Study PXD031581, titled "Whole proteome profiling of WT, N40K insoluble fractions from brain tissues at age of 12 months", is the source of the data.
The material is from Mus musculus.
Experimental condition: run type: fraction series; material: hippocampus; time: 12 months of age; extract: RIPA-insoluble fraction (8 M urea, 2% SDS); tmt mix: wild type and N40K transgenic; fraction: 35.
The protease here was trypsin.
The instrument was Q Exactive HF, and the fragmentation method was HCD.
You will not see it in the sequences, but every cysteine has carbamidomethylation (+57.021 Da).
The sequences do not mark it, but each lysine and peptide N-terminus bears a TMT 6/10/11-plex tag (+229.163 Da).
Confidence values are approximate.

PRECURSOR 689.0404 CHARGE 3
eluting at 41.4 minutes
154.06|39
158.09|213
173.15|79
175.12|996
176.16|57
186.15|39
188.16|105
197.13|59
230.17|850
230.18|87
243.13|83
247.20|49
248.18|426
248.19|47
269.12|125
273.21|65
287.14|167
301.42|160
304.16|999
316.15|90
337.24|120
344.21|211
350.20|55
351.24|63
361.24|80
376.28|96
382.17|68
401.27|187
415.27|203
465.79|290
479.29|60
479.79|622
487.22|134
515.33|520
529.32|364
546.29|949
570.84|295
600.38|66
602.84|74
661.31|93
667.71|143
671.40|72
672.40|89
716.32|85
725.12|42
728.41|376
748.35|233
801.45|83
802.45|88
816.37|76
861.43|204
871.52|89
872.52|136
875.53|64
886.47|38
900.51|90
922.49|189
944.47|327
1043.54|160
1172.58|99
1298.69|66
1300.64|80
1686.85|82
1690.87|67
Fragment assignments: 175.12 y1 +R, 304.16 y2 +E, 546.29 y4 +LE, 661.31 y5 +D, 748.35 y6 +S, 861.43 y7 +I, 344.21 b1 +N, 351.24 b2++ +K, 415.27 b3++ +Q, 479.79 b4++ +E, 529.32 b5++ +V, 602.84 b6++ +M(ox), 158.09 y1-NH3, 287.14 y2-NH3, 944.47 y8-CH4SO, 1043.54 y9-CH4SO, 1172.58 y10-CH4SO, 1300.64 y11-CH4SO, 667.71 prec-CH4SO+++, 243.13 LE internal, 316.15 ISD internal, 230.17 intact tag
Possible peptides: {"NKQEVM(ox)ISDLEER": 0.99}
Molecular formula: C81[13C]8H151N21[15N]2O30S; Cleavages seen: 11 of 12; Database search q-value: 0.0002; Protein match: Myosin-10 (Myh10, Q61879); Location: 1030-1042; Taxon: Mus musculus; Stretches of unproven order: L10-E11